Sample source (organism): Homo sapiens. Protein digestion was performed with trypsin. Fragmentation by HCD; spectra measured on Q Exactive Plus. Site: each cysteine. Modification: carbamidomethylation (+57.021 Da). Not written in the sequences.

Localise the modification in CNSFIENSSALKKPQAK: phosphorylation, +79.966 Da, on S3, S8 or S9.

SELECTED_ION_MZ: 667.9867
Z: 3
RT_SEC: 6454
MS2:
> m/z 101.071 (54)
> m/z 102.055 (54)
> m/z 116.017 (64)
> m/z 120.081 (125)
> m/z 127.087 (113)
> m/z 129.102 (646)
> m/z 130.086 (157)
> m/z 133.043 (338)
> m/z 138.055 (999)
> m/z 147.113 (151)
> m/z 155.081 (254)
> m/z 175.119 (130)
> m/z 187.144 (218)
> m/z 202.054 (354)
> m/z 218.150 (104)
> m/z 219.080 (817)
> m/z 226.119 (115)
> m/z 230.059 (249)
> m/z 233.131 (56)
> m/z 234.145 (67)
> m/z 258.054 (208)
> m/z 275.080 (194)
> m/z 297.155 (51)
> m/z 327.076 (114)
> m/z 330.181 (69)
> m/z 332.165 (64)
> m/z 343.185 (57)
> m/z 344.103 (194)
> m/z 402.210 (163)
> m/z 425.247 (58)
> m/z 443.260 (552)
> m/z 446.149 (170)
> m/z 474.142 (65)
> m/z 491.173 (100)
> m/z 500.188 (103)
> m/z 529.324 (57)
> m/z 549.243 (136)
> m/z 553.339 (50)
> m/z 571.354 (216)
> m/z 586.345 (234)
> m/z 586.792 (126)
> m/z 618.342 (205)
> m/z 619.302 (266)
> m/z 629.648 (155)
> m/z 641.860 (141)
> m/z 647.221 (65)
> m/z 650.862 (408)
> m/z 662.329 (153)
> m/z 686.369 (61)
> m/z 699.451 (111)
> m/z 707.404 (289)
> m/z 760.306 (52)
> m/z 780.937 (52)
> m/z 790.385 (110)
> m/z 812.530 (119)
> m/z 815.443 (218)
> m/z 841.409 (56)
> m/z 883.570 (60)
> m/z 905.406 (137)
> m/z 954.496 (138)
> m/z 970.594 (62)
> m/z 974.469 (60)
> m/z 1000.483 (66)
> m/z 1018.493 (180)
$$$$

The modified residue is S3: CNS[+79.9663]FIENSSALKKPQAK. ion(s): y11(2+) at 586.345, y12(2+) at 650.862 and y13(2+) at 707.404 | fits: S3 | does not fit: S8. The assignment to S3 agrees with y11(2+) at 586.345, y12(2+) at 650.862 and y13(2+) at 707.404, while the assignment to S9 does not.

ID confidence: 99%
Marked peaks: 101.071 imm Q | 102.055 imm E | 120.081 imm F | 129.102 y1-H2O | 130.086 y1-NH3 | 133.043 a1 | 147.113 y1 | 218.150 y2 | 258.054 b2-NH3 | 275.080 b2 | 297.155 int. PQA | 344.103 b3-H3PO4 | 425.247 y4-H2O | 443.260 y4 | 491.173 b4-H3PO4 | 529.324 y10(2+) | 571.354 y5 | 586.345 y11(2+) | 641.860 y12-H2O(2+) | 650.862 y12(2+) | 699.451 y6 | 707.404 y13(2+) | 780.937 y14(2+) | 812.530 y7 | 815.443 y15-H3PO4(2+) | 883.570 y8 | 970.594 y9